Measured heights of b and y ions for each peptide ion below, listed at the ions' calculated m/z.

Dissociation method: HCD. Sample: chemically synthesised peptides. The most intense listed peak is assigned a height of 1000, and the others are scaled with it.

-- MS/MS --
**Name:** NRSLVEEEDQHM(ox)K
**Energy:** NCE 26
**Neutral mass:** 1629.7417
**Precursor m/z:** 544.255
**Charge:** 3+
                   mz    relative abundance            assignment
              147.113                   210                    y1
              280.136                   252                 y4^2+
              285.672                    85                 b5^2+
              294.148                   390                    y2
              337.650                   139                 y5^2+
              350.193                   129                 b6^2+
              402.171                   317                 y6^2+
              414.714                    88                 b7^2+
              431.207                   211                    y3
              466.693                   510                 y7^2+
              471.267                   868                    b4
              531.214                   284                 y8^2+
              570.336                  1000                    b5
              669.308                   415                b11^2+
              674.293                   424                    y5
              699.378                   882                    b6
              742.825                   338                b12^2+
              803.335                   402                    y6
              828.421                   515                    b7
              932.378                   343                    y7
              957.464                   101                    b8
             1061.420                   231                    y8
             1072.491                   288                    b9

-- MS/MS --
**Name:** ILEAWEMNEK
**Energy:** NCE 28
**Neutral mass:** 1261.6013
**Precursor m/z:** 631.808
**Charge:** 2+
                   mz    relative abundance            assignment
              147.113                    24                    y1
              227.175                   535                    b2
              276.155                    23                    y2
              356.218                   144                    b3
              390.198                   104                    y3
              418.684                    27                 y6^2+
              427.255                    55                    b4
              454.203                     8                 y7^2+
              518.724                    13                 y8^2+
              521.239                   166                    y4
              575.266                    31                 y9^2+
              613.334                    24                    b5
              650.281                   236                    y5
              742.377                    10                    b6
              836.361                   364                    y6
              907.398                   469                    y7
             1036.440                  1000                    y8
             1116.503                     7                    b9
             1149.525                   195                    y9

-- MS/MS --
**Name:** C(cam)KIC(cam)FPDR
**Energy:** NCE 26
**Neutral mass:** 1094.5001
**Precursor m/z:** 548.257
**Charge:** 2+
                   mz    relative abundance            assignment
              175.119                   186                    y1
              289.133                   400                    b2
              387.199                   189                    y3
              402.217                   410                    b3
              404.195                     6                 y6^2+
              468.242                   168                 y7^2+
              534.267                   211                    y4
              562.248                    66                    b4
              694.298                   827                    y5
              709.316                    80                    b5
              807.382                  1000                    y6
              921.396                    87                    b7
              935.477                    24                    y7

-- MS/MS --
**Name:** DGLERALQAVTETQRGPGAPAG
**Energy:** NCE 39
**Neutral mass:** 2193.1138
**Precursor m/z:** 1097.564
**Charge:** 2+
                   mz    relative abundance            assignment
              173.056                    51                    b2
              244.129                  1000                    y3
              286.140                   242                    b3
              315.166                    85                    y4
              415.182                    65                    b4
              469.241                   161                    y6
              526.262                   159                    y7
              571.283                   201                    b5
              642.321                    49                    b6
              642.333                    49                b12^2+
              682.363                    76                    y8
              755.405                    91                    b7
              810.422                    76                    y9
              834.937                   114                b15^2+
              883.463                   124                    b8
              890.477                   164                y18^2+
              911.469                   236                   y10
              954.500                   135                    b9
              976.003                    46                b19^2+
             1011.540                    75                y20^2+
             1040.051                   957                y21^2+
             1053.569                   114                   b10
             1141.560                   212                   y12
             1240.628                   142                   y13
             1283.659                    83                   b12
             1311.665                   180                   y14
             1439.724                    85                   y15

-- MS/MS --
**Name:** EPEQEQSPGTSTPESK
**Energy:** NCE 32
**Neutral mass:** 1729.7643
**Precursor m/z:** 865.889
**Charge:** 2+
                   mz    relative abundance            assignment
              147.113                    28                    y1
              227.103                    78                    b2
              234.145                   215                    y2
              356.145                    21                    b3
              363.187                    30                    y3
              452.225                    26                 y9^2+
              460.240                   841                    y4
              484.204                    57                    b4
              561.288                   136                    y5
              613.246                    42                    b5
              648.320                   141                    y6
              741.305                    28                    b6
              749.368                    55                    y7
              801.368                    59                y15^2+
              806.389                   112                    y8
              828.337                    51                    b7
              903.442                  1000                    y9
              990.474                   493                   y10
             1118.532                   158                   y11
             1247.575                   160                   y12
             1271.539                    10                   b12
             1375.634                    32                   y13
             1504.676                    37                   y14

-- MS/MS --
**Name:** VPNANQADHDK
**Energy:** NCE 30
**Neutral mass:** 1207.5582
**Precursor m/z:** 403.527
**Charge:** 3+
                   mz    relative abundance            assignment
              147.113                   236                    y1
              197.128                   148                    b2
              200.103                   142                 y3^2+
              257.616                    51                 y4^2+
              262.140                   445                    y2
              293.135                    49                 y5^2+
              311.171                    82                    b3
              357.164                    50                 y6^2+
              382.208                   118                    b4
              399.199                   857                    y3
              449.704                   292                 y8^2+
              506.726                   499                 y9^2+
              514.226                   804                    y4
              555.252                  1000                y10^2+
              585.263                   806                    y5
              624.310                    62                    b6
              713.321                   213                    y6
              827.364                   435                    y7
              898.401                   418                    y8
             1012.444                   387                    y9

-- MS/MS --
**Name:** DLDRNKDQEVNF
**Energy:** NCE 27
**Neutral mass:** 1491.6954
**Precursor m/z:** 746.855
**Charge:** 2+
                   mz    relative abundance            assignment
              166.086                    49                    y1
              229.118                   106                    b2
              280.129                   432                    y2
              344.145                    32                    b3
              379.198                    83                    y3
              429.209                    43                 b7^2+
              493.239                    86                 b8^2+
              500.246                    88                    b4
              508.240                    33                    y4
              557.760                   407                 b9^2+
              575.286                   159                 y9^2+
              607.294                  1000                b10^2+
              614.289                   118                    b5
              632.799                    46                y10^2+
              636.299                    80                    y5
              664.315                   882                b11^2+
              689.341                   293                y11^2+
              742.384                   225                    b6
              751.326                    16                    y6
              857.411                   356                    b7
              879.421                    26                    y7
              985.470                   235                    b8
              993.464                    26                    y8
             1114.512                   359                    b9
             1213.581                   433                   b10
             1264.592                    24                   y10

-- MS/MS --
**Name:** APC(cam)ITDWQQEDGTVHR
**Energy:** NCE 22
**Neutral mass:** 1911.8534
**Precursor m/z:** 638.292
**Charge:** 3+
                   mz    relative abundance            assignment
              156.593                    32                 y2^2+
              169.097                   353                    b2
              175.119                   252                    y1
              206.127                    35                 y3^2+
              256.651                    26                 y4^2+
              285.161                   379                 y5^2+
              312.178                   196                    y2
              329.128                   403                    b3
              342.675                   139                 y6^2+
              407.196                    96                 y7^2+
              411.246                   157                    y3
              442.212                   386                    b4
              471.225                   314                 y8^2+
              512.294                    94                    y4
              535.255                   121                 y9^2+
              543.260                   179                    b5
              569.315                   396                    y5
              628.294                   522                y10^2+
              658.286                   497                    b6
              684.342                   758                    y6
              685.808                   209                y11^2+
              736.332                   910                y12^2+
              792.874                   586                y13^2+
              813.385                   587                    y7
              844.366                   257                    b7
              869.878                    90                b15^2+
              872.889                  1000                y14^2+
              921.415                    62                y15^2+
              941.444                   475                    y8
              972.424                   259                    b8
             1100.483                    76                    b9
             1229.526                    19                   b10
             1344.552                    57                   b11

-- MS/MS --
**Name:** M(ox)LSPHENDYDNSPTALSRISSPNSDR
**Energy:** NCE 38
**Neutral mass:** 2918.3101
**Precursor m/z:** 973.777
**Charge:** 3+
                   mz    relative abundance            assignment
              175.119                  1000                    y1
              261.127                   537                    b2
              348.159                   152                    b3
              377.178                    69                    y3
              559.781                    64                y10^2+
              582.270                    53                    b5
              588.274                   190                    y5
              651.842                    65                y12^2+
              675.306                   110                    y6
              750.892                   180                y14^2+
              762.338                   268                    y7
              794.408                   133                y15^2+
              851.429                   986                y16^2+
              875.422                   200                    y8
              908.943                   190                y17^2+
              940.383                    58                    b8
              990.474                   724                y18^2+
             1047.988                   176                y19^2+
             1105.009                   367                y20^2+
             1169.531                   475                y21^2+
             1238.060                   126                y22^2+
             1286.587                   204                y23^2+

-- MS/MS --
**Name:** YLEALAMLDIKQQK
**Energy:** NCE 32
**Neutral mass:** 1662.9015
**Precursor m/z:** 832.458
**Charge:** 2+
                   mz    relative abundance            assignment
              147.113                    93                    y1
              275.171                   128                    y2
              277.155                  1000                    b2
              403.230                   226                    y3
              406.197                   622                    b3
              436.764                    14                 y7^2+
              477.234                   672                    b4
              502.284                    56                 y8^2+
              531.325                   466                    y4
              537.802                    68                 y9^2+
              590.318                   135                    b5
              594.344                    96                y10^2+
              629.863                   122                y11^2+
              644.409                   407                    y5
              661.356                   158                    b6
              694.384                   198                y12^2+
              750.926                    73                y13^2+
              759.436                   406                    y6
              792.396                    69                    b7
              872.520                   423                    y7
              905.480                    21                    b8
             1003.560                   607                    y8
             1020.507                    38                    b9
             1074.598                   929                    y9
             1133.591                    13                   b10
             1187.682                   347                   y10
             1258.719                   218                   y11
             1387.761                   203                   y12
             1500.845                    10                   y13
             1517.803                    17                   b13

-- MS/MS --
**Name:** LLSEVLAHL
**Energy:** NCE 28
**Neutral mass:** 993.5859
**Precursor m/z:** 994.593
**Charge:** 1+
                   mz    relative abundance            assignment
              227.175                    55                    b2
              269.161                  1000                    y2
              314.207                    35                    b3
              340.198                   562                    y3
              443.250                   139                    b4
              453.282                   374                    y4
              542.318                   356                    b5
              552.350                   186                    y5
              655.403                   146                    b6
              681.393                    98                    y6
              726.440                   378                    b7
              768.425                   156                    y7
              863.499                   852                    b8
              881.509                   209                    y8

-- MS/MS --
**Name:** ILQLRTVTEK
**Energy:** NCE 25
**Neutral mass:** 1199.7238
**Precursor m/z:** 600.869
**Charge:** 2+
                   mz    relative abundance            assignment
              147.113                   774                    y1
              227.175                   539                    b2
              276.155                   354                    y2
              355.234                   311                    b3
              377.203                   509                    y3
              463.295                    63                 b8^2+
              468.318                   315                    b4
              476.271                    32                    y4
              487.785                   565                 y8^2+
              527.816                    85                 b9^2+
              544.327                   826                 y9^2+
              577.319                   157                    y5
              624.419                   167                    b5
              725.467                    73                    b6
              733.420                   150                    y6
              824.535                   496                    b7
              846.504                   315                    y7
              925.583                   490                    b8
              974.563                   650                    y8
             1054.625                  1000                    b9
             1087.647                    99                    y9